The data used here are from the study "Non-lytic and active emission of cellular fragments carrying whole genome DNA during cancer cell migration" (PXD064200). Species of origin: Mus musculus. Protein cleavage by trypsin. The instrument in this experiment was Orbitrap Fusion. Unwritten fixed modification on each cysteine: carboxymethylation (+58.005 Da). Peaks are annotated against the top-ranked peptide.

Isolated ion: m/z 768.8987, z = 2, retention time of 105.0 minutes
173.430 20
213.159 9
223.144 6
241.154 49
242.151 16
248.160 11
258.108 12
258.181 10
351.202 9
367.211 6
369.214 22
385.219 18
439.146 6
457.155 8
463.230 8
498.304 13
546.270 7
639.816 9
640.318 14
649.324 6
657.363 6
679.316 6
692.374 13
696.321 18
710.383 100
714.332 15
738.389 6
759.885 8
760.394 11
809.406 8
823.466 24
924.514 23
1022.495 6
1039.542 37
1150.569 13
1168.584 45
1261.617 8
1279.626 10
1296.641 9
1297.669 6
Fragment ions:
- 248.16: y2
- 385.22: y3
- 498.30: y4
- 710.38: y6
- 823.47: y7
- 924.51: y8
- 1039.54: y9
- 1168.58: y10
- 1296.64: y11
- 241.15: b2
- 369.21: b3
- 714.33: b6
- 367.21: y3-H2O
- 692.37: y6-H2O
- 1150.57: y10-H2O
- 1279.63: y11-NH3
- 639.82: y11-H2O(2+)
- 640.32: y11-NH3(2+)
- 223.14: b2-H2O
- 351.20: b3-H2O
- 696.32: b6-H2O
- 809.41: b7-H2O
- 213.16: a2
- 242.15: internal-LQ
- 258.11: internal-QE
- 463.23: internal-PDLH
Putative peptide: [Formyl]-VLQEDTLPDLHTK, probability 85%
Formula: C67H109N17O24; Calculated monoisotopic mass: 1535.7831 Da; Share of listed intensity explained: 82%; Cleavages seen: 9 of 12; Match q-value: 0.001; Taxon: Mus musculus; Observed mass: 1535.783 Da; Residues the ladder does not order: V1-L2, P8-D9, T12-K13